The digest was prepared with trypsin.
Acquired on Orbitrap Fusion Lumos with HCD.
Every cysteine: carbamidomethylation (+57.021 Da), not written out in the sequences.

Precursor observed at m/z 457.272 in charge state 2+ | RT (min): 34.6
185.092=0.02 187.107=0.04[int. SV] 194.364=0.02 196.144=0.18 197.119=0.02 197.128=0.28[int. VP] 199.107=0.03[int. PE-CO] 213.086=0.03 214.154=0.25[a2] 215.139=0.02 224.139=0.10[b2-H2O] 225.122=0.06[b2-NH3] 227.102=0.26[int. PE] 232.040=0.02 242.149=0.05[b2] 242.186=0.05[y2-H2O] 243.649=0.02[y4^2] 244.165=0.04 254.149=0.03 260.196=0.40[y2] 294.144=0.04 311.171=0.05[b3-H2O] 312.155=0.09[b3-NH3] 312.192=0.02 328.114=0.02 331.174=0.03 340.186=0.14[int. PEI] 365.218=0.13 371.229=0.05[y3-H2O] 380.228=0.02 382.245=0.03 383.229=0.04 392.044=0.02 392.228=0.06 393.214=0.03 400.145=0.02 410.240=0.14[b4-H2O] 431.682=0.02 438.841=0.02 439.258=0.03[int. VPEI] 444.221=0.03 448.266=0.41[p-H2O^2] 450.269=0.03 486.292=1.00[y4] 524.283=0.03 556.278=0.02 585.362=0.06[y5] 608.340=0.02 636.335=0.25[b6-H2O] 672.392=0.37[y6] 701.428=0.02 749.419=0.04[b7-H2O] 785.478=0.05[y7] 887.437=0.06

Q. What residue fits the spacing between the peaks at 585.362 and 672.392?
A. A gap of 87.030 fits serine (S), residue mass 87.032.

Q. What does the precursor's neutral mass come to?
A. Evaluating 2 × (m/z − 1.00728) gives 912.529 Da.

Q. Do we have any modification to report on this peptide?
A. No, none to report.

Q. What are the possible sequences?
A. QLSVPEIK
Probability: 0.99